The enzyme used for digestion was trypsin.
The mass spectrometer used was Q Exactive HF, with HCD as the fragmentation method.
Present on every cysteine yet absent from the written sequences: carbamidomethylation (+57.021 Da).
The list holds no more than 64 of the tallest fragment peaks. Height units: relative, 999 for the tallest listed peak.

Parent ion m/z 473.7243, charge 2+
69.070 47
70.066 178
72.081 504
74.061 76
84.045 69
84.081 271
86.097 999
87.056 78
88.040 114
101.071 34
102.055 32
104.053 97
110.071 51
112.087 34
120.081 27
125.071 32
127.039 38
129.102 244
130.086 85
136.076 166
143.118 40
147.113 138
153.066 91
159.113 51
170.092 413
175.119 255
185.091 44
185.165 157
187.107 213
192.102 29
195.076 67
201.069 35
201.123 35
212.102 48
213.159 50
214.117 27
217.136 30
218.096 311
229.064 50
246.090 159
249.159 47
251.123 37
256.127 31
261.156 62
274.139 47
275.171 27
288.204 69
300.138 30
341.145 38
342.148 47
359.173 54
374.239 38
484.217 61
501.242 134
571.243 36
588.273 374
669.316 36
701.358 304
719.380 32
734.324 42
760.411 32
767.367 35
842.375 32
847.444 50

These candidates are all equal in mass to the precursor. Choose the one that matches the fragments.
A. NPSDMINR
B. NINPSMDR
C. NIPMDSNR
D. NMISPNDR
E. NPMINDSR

(D)

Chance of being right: 95%
Fragment annotation: y1 +R 175.119, y4 +PND 501.242, y4++ 251.123, y5 +S 588.273, y6 +I 701.358, b2 +NM 246.090, b3 +I 359.173, y4-NH3 484.217, y5-NH3 571.243, b2-NH3 229.064, b3-NH3 342.148, a1 87.056, a2 218.096, internal SP 185.091, internal IS 201.123, internal PN 212.102, imm(P) 70.066, imm(L/I) 86.097, imm(D) 88.040, imm(M) 104.053, imm(R-NH3) 112.087